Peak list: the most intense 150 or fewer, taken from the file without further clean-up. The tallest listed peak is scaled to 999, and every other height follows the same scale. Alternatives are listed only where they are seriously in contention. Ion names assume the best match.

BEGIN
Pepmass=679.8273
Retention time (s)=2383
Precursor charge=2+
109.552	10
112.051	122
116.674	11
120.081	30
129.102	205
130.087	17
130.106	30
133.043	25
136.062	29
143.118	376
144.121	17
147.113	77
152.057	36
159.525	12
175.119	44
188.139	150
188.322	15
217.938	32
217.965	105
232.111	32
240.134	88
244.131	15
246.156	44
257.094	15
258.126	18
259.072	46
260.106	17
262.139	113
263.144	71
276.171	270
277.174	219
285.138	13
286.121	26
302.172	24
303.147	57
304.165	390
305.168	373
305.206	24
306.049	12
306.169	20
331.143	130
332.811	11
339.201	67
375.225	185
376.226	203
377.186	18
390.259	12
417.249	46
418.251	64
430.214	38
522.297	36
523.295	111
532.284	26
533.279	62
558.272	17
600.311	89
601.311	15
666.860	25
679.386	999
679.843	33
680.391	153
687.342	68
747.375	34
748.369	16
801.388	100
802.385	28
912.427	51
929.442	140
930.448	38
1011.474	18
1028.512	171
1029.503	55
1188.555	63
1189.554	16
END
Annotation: 133.043 imm C(cam), 143.118 a1, 144.121 a1 iso1, 175.119 y1, 246.156 y2, 303.147 a2, 331.143 b2, 430.214 b3, 558.272 b4, 600.311 y5, 601.311 y5 iso1, 687.342 y6, 801.388 y7, 802.385 y7 iso1, 912.427 y8-NH3, 929.442 y8, 930.448 y8 iso1, 1011.474 y9-NH3, 1028.512 y9, 1188.555 y10, 1189.554 y10 iso1
Leading candidate: [+57.0215]-LC[+57.0215]VQNSPQEAR
Confidence: 0.85
PTMs: carbamidomethylation on the N-terminus and carbamidomethylation on C2 | Molecular formula: C54H91N19O20S | Monoisotopic mass: 1357.6408 Da | Mass error: -0.6 ppm | Explained intensity: 24% | Backbone bonds with an ion: 8 of 10 | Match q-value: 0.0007 | Source protein: Cleavage stimulation factor subunit 2 (CSTF2, P33240)

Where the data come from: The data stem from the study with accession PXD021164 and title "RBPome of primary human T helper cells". Origin (species): Homo sapiens. The study maps RNA-binding proteins (the RBPome) of primary T helper cells by UV crosslinking followed by oligo-dT RNA interactome capture and orthogonal organic phase separation. This human RNA interactome capture subset compares UV-crosslinked with non-crosslinked CD4+ T cell blasts cultured under TH0 conditions from separate donors, plus one induced regulatory T cell sample. Protein cleavage by trypsin. These are HCD spectra acquired on Q Exactive HF.